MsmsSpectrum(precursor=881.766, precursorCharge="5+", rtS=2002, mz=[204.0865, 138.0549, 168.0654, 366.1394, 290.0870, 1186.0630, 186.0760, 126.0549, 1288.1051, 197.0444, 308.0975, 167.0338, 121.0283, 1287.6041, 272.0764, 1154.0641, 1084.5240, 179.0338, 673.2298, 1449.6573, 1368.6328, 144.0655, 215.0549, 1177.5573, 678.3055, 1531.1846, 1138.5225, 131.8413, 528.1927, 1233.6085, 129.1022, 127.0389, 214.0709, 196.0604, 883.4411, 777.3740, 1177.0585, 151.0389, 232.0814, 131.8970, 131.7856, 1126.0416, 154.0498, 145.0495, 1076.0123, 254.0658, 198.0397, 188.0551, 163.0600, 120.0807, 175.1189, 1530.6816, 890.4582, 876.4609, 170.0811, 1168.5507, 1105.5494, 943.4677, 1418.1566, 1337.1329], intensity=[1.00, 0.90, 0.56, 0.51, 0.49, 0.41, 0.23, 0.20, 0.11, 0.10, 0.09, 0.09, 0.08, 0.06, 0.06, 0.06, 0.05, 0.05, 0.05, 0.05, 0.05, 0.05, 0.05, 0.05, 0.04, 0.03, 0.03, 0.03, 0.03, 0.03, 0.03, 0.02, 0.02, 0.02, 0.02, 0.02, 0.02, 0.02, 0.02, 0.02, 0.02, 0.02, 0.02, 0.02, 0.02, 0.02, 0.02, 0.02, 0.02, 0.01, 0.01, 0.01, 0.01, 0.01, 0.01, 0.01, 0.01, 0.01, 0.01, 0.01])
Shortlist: unknown

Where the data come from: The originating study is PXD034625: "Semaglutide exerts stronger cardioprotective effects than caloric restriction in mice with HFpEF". The sample originates from Mus musculus. Sample details: material: blood plasma. The sample was digested using trypsin. The fragmentation method was HCD.